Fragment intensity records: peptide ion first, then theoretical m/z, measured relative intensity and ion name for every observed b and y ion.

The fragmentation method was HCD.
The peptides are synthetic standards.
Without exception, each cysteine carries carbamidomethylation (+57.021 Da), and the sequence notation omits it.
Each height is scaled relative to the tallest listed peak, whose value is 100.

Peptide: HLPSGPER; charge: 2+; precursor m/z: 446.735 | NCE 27
  175.119|3 [y1]
  251.150|51 [b2]
  321.664|3 [y6++]
  378.206|3 [y7++]
  545.268|2 [y5]
  642.321|100 [y6]
  755.405|8 [y7]

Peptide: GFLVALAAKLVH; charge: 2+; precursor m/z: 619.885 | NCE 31
  156.077|39 [y1]
  205.097|31 [b2]
  255.145|7 [y2]
  318.181|100 [b3]
  368.229|7 [y3]
  376.245|4 [y7++]
  411.763|10 [y8++]
  417.250|21 [b4]
  461.298|18 [y9++]
  488.287|16 [b5]
  496.324|7 [y4]
  517.840|12 [y10++]
  567.361|14 [y5]
  591.374|1 [y11++]
  601.371|5 [b6]
  638.398|27 [y6]
  672.408|3 [b7]
  743.445|3 [b8]
  751.482|24 [y7]
  822.520|44 [y8]
  921.588|16 [y9]
  984.624|6 [b10]
  1034.672|3 [y10]
  1083.693|8 [b11]

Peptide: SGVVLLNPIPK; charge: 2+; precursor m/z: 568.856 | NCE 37
  145.061|7 [b2]
  147.113|14 [y1]
  244.129|69 [b3]
  244.166|100 [y2]
  341.218|14 [y6++]
  343.198|17 [b4]
  357.250|2 [y3]
  454.302|15 [y4]
  456.282|8 [b5]
  568.345|11 [y5]
  569.366|14 [b6]
  681.429|14 [y6]
  780.461|1 [b8]
  794.513|20 [y7]
  893.582|15 [y8]

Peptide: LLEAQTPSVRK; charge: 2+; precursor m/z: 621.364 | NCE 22
  147.113|5 [y1]
  227.175|47 [b2]
  303.214|8 [y2]
  356.218|27 [b3]
  427.255|18 [b4]
  443.759|27 [y8++]
  489.314|2 [y4]
  508.280|100 [y9++]
  548.311|7 [b10++]
  555.314|16 [b5]
  564.822|30 [y10++]
  586.367|71 [y5]
  656.361|22 [b6]
  687.415|53 [y6]
  815.473|38 [y7]
  886.510|43 [y8]
  1015.553|46 [y9]
  1095.616|4 [b10]

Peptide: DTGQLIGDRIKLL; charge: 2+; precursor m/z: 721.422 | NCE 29
  132.102|2 [y1]
  217.082|53 [b2]
  245.186|29 [y2]
  274.103|5 [b3]
  373.281|20 [y3]
  402.162|85 [b4]
  464.303|3 [y8++]
  478.743|3 [b9++]
  486.365|3 [y4]
  515.246|76 [b5]
  520.845|7 [y9++]
  535.285|2 [b10++]
  584.874|8 [y10++]
  599.333|12 [b11++]
  613.385|29 [y11++]
  628.330|20 [b6]
  642.466|17 [y5]
  655.875|98 [b12++]
  663.909|28 [y12++]
  685.352|2 [b7]
  757.493|8 [y6]
  800.378|2 [b8]
  814.515|100 [y7]
  927.599|69 [y8]
  956.480|6 [b9]
  1040.683|41 [y9]
  1069.564|16 [b10]
  1168.741|3 [y10]
  1197.659|16 [b11]
  1225.763|8 [y11]

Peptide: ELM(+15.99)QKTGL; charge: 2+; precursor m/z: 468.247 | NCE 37
  132.102|80 [y1]
  189.123|57 [y2]
  243.134|16 [b2]
  290.171|29 [y3]
  347.184|11 [y6++]
  390.169|7 [b3]
  402.700|3 [b7++]
  403.726|4 [y7++]
  418.266|100 [y4]
  546.325|31 [y5]
  693.360|39 [y6]
  804.392|3 [b7]

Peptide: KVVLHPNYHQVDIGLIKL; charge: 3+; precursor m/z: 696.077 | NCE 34
  132.102|32 [y1]
  228.171|14 [b2]
  260.197|100 [y2]
  327.239|14 [b3]
  373.281|14 [y3]
  440.323|9 [b4]
  543.386|9 [y5]
  544.804|18 [b9++]
  577.382|45 [b5]
  608.833|41 [b10++]
  656.471|14 [y6]
  658.367|23 [b11++]
  715.881|64 [b12++]
  755.425|18 [y13++]
  772.423|18 [b13++]
  800.933|73 [b14++]
  823.954|9 [y14++]
  857.475|18 [b15++]
  870.566|9 [y8]
  951.541|14 [b8]
  1088.600|14 [b9]

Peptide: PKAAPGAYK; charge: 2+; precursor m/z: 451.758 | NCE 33
  147.113|16 [y1]
  226.155|21 [b2]
  261.655|1 [b6++]
  297.192|9 [b3]
  310.176|20 [y2]
  368.229|4 [b4]
  381.213|7 [y3]
  403.232|16 [y8++]
  438.235|6 [y4]
  522.303|2 [b6]
  535.287|100 [y5]
  593.341|9 [b7]
  606.325|24 [y6]
  677.362|64 [y7]
  756.404|2 [b8]
  805.457|25 [y8]

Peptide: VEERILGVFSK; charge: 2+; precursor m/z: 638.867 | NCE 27
  147.113|24 [y1]
  229.118|7 [b2]
  234.145|56 [y2]
  381.213|42 [y3]
  448.764|4 [b8++]
  460.290|9 [y8++]
  480.282|3 [y4]
  514.262|5 [b4]
  522.298|2 [b9++]
  524.811|100 [y9++]
  537.303|17 [y5]
  565.814|4 [b10++]
  589.332|5 [y10++]
  627.346|6 [b5]
  650.387|8 [y6]
  740.430|17 [b6]
  763.471|4 [y7]
  797.452|13 [b7]
  896.520|65 [b8]
  919.572|1 [y8]
  1043.588|52 [b9]
  1048.615|3 [y9]
  1130.620|27 [b10]

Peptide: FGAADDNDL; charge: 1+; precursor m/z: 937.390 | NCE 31
  205.097|47 [b2]
  276.134|100 [b3]
  347.171|22 [b4]
  462.198|44 [b5]
  577.225|26 [b6]
  691.268|9 [b7]
  806.295|28 [b8]